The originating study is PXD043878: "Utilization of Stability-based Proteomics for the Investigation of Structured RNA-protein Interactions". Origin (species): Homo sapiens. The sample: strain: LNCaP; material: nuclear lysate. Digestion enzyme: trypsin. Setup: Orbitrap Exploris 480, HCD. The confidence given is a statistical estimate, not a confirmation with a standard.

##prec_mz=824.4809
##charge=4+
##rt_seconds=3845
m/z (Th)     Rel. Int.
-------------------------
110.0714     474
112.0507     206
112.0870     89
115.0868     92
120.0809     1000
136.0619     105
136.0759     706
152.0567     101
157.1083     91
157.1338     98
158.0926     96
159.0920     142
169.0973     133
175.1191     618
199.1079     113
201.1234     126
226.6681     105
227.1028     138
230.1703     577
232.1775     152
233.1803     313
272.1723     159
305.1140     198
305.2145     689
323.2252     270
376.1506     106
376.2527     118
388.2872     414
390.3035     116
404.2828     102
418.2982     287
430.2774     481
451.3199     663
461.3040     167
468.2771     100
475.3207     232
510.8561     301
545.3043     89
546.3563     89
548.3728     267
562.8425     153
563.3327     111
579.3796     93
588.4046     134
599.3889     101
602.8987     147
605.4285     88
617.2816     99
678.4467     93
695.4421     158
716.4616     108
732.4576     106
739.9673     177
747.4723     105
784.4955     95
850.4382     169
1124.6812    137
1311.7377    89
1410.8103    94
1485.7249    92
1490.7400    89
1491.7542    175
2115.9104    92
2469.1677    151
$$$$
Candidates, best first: {"[TMTpro]-LGIK[TMTpro]PSINYYQVADFK[TMTpro]DALAR": "99%"}
Mods: a TMTpro tag on the N-terminus, a TMTpro tag on K4 and a TMTpro tag on K16
Share of listed intensity explained: 43%
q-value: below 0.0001
From protein: Ribonuclease T2 (RNASET2, O00584)
Peak identities: [(112.0870, "imm R-NH3"), (120.0809, "imm F"), (136.0759, "imm Y"), (157.1083, "y1-H2O"), (158.0926, "y1-NH3"), (175.1191, "y1"), (305.2145, "cleaved tag"), (390.3035, "a1"), (418.2982, "b1"), (430.2774, "y4"), (475.3207, "b2"), (510.8561, "b4^2"), (545.3043, "y5"), (562.8425, "y7^2"), (588.4046, "b3"), (602.8987, "b6^2"), (716.4616, "b8^2"), (732.4576, "K[TMTpro]DAL internal"), (1124.6812, "y7"), (1410.8103, "y19^2")]